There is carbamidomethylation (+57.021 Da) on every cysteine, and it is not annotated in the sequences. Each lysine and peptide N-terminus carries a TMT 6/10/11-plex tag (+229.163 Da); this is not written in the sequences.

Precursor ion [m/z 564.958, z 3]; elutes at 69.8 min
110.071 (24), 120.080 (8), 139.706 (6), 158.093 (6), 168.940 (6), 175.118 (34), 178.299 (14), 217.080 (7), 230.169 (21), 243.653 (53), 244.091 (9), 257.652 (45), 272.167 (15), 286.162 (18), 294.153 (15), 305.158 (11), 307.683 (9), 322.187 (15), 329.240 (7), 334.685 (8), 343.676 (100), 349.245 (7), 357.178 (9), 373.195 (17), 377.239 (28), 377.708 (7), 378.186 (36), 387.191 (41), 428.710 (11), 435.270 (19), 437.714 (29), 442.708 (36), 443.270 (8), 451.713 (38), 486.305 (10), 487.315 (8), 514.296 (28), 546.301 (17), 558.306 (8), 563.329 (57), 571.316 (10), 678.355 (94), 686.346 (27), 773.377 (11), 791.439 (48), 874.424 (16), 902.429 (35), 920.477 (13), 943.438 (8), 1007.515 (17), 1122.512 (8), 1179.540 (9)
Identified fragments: y1 175.12, y2 322.19, y3 435.27, y4 563.33, y5 678.36, y6 791.44, y7 920.48, y8 1007.52, b1 377.24, b2 514.30, b2++ 257.65, b3 571.32, b3++ 286.16, b4 686.35, b4++ 343.68, b5 773.38, b5++ 387.19, b6++ 451.71, y1-NH3 158.09, y2-NH3 305.16, y4-NH3 546.30, b5-H2O++ 378.19, b6-H2O++ 442.71, a1 349.25, a2 486.31, internal-SE 217.08, internal-DQ 244.09, internal-IDQ 357.18, H immonium 110.07, F immonium 120.08, whole tag 230.17
Ranking:
  FHGDSEIDQLFR 99%
PTMs: only the fixed ones; Chemical formula: C73[13C]4H114N19[15N]O23; Intensity explained: 74%

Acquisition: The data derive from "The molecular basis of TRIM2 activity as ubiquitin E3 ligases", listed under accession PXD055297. The study's record names Homo sapiens and Mus musculus. Recorded for this sample: method: TMT isobaric labelling, high pH reversed-phase fractionation, nanoLC-MS/MS DDA; fraction: fraction 11. Protein cleavage by trypsin. Fragmentation by HCD.